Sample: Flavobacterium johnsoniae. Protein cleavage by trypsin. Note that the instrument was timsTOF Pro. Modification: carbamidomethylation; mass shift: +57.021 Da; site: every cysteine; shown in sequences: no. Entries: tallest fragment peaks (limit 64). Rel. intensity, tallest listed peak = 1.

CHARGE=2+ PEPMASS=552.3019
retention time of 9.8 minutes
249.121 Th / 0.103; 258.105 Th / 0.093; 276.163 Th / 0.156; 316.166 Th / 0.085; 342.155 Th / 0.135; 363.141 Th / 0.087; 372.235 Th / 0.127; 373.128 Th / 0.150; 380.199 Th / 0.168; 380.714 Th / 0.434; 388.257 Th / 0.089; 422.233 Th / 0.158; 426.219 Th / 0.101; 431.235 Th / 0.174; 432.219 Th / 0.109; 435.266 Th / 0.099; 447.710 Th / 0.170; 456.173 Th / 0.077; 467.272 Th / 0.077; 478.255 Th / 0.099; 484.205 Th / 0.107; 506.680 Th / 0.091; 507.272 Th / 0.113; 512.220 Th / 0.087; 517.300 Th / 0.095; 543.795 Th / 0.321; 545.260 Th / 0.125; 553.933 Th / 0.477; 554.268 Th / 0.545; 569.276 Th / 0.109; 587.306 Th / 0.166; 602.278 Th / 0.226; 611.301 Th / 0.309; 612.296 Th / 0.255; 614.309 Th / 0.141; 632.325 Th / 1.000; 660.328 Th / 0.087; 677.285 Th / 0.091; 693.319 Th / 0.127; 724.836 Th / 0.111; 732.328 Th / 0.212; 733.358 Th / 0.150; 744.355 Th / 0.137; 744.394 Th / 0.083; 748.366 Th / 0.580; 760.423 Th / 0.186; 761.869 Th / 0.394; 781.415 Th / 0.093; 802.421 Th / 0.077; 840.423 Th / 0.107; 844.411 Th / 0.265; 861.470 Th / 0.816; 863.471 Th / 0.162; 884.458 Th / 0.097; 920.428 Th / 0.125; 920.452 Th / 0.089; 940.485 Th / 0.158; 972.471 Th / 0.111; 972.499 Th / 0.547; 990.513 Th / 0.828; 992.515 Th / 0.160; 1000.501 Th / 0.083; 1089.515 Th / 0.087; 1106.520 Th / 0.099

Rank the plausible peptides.
IETKDEQLK
ID confidence: high

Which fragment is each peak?
632.325 y5 | 990.513 y8 | 861.470 y7 | 972.499 y8-H2O | 380.714 y6++ | 844.411 b7 | 760.423 y6 | 431.235 y7++ | 587.306 b5 | 422.233 y7-H2O++ | 517.300 y4 | 388.257 y3

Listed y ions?
y3, y4, y5, y6, y7 and y8.